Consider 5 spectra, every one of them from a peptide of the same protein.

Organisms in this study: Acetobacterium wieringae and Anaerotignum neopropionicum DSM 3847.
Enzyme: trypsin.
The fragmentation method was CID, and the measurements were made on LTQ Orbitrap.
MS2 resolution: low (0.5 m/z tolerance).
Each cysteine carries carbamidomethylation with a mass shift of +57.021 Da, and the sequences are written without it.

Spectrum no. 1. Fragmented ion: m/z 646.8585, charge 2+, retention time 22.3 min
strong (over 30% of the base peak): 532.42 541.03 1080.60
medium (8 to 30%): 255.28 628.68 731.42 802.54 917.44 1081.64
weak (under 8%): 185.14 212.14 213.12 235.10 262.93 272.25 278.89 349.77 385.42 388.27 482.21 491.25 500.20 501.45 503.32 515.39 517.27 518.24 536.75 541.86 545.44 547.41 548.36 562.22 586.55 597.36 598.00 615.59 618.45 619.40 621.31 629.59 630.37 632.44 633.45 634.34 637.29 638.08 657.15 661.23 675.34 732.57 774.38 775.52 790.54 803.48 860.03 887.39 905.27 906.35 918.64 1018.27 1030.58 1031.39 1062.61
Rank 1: VIYDAVEDIKK
Chance of being right: 0.99
Interpreted peaks: b2 = 213.12, y3 = 388.27, y4 = 503.32, y9++ = 541.03, b5 = 562.22, y10++ = 597.36, y5 = 632.44, y6 = 731.42, y6 M+1 = 732.57, y7 = 802.54, y7 M+1 = 803.48, y8 = 917.44, y8 M+1 = 918.64, y9 = 1080.60, y9 M+1 = 1081.64

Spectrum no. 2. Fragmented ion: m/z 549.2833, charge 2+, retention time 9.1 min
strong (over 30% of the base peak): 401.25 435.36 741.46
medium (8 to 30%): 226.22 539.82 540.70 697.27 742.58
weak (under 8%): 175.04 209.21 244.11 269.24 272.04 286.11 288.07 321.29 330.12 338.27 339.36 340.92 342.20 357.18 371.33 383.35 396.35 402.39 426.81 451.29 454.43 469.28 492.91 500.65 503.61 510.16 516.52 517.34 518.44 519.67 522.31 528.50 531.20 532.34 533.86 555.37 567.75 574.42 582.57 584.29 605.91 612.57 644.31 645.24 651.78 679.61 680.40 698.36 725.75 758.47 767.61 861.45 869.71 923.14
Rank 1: IDKPGADPER
Chance of being right: 0.99
Interpreted peaks: y1 = 175.04, b3-H2O = 339.36, b3 = 357.18, y7++ = 371.33, y3-H2O = 383.35, y3 = 401.25, y3 M+1 = 402.39, y8++ = 435.36, y9++ = 492.91, prec-H2O++ = 539.82, b6 = 582.57, y6 = 644.31, y6 M+1 = 645.24, b7 = 697.27, b7 M+1 = 698.36, y7 = 741.46, y7 M+1 = 742.58

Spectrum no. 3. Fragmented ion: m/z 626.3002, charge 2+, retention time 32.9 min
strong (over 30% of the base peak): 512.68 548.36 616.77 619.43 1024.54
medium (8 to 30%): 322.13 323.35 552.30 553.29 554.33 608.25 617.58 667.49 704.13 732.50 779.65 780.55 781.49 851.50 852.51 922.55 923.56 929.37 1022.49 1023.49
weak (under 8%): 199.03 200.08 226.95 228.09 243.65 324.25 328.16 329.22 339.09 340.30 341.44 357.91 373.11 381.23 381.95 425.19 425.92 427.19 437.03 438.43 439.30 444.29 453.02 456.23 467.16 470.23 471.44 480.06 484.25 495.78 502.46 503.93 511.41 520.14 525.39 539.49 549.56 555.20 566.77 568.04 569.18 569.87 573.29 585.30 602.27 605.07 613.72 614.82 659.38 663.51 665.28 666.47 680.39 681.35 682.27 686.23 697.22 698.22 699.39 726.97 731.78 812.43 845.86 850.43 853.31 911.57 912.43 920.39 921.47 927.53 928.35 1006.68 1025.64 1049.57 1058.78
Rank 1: AMEGMLAPEFR
Chance of being right: 0.95
Interpreted peaks: y2 = 322.13, y4 = 548.36, y5 = 619.43, y6 = 732.50

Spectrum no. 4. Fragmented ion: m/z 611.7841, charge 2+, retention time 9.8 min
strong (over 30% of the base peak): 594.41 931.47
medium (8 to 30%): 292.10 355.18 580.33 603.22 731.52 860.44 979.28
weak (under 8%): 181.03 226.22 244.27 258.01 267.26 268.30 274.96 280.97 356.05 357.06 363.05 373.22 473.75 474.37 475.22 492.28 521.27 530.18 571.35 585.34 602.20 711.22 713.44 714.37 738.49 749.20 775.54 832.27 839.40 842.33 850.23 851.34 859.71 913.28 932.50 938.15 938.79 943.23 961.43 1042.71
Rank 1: YQAEQETEPK
Chance of being right: 0.99
Interpreted peaks: y2 = 244.27, b2-NH3 = 274.96, b2 = 292.10, y3-H2O = 355.18, b3 = 363.05, y3 = 373.22, y4 = 474.37, b4 = 492.28, y9-H2O++ = 521.27, y9++ = 530.18, y5-H2O = 585.34, b5-H2O = 602.20, y6 = 731.52, b6 = 749.20, b7 = 850.23, b7 M+1 = 851.34, y7 = 860.44, y8 = 931.47, y8 M+1 = 932.50, b8-H2O = 961.43, b8 = 979.28

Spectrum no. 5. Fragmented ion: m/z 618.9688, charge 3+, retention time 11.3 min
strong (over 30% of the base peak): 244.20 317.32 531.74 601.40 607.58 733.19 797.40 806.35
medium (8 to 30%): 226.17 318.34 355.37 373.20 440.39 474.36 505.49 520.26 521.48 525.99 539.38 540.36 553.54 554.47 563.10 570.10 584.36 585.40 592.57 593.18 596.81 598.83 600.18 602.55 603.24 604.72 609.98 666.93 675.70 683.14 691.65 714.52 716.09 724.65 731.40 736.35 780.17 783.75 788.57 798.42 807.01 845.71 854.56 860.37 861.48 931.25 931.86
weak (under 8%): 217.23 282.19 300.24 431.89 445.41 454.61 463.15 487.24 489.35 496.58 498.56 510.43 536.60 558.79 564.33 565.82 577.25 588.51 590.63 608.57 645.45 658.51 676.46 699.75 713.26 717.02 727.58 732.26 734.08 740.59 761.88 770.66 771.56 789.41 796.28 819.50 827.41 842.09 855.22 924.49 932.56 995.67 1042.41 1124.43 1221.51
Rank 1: FDKNKYQAEQETEPK
Chance of being right: 0.99
Interpreted peaks: y2-H2O = 226.17, y2 = 244.20, b5++ = 317.32, y3 = 373.20, y4 = 474.36, b4-H2O = 487.24, y13+++ = 531.74, b9++ = 563.10, y5 = 603.24, y11-H2O++ = 666.93, y11++ = 675.70, b11++ = 691.65, y6 = 731.40, y6 M+1 = 732.26, y12++ = 733.19, b13++ = 806.35, y14++ = 854.56, y7 = 860.37, y7 M+1 = 861.48, b7 = 924.49

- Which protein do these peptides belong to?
  Translation initiation factor IF-2 (infB, A0ABY6HJ70, Acetobacterium wieringae).

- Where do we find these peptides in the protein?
  FDKNKYQAEQETEPK (50-64), YQAEQETEPK (55-64), IDKPGADPER (349-358), VIYDAVEDIKK (618-628), AMEGMLAPEFR (629-639).

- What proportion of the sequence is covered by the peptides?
  Coverage = 47/735 residues = 6%.